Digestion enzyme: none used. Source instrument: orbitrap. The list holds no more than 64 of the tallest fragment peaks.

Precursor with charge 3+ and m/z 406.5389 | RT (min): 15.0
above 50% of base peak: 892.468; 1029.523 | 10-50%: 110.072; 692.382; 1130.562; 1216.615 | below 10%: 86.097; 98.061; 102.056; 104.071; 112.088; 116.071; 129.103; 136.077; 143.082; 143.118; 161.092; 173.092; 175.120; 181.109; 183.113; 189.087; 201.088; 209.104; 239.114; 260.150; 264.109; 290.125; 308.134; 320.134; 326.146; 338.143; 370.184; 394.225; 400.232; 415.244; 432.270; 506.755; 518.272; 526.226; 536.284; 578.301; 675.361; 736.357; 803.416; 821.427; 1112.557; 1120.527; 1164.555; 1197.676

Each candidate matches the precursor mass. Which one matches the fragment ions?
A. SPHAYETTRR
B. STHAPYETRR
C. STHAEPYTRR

C

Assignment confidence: 0.99
Explained peaks: 175.120 y1, 432.270 y3, 692.382 y5, 821.427 y6, 892.468 y7, 1029.523 y8, 1130.562 y9, 189.087 b2, 326.146 b3, 526.226 b5, 415.244 y3-17, 578.301 y4-17, 675.361 y5-17, 803.416 y6-18, 506.755 y8-17^2+, 1112.557 y9-18, 308.134 b3-18, 161.092 a2, 173.092 AE-28 internal, 181.109 HA-28 internal, 201.088 AE internal, 209.104 HA internal, 239.114 TH internal, 320.134 HAE-18 internal, 338.143 HAE internal, 518.272 PYTR internal, 102.056 imm E, 110.072 imm H, 112.088 imm R-17, 136.077 imm Y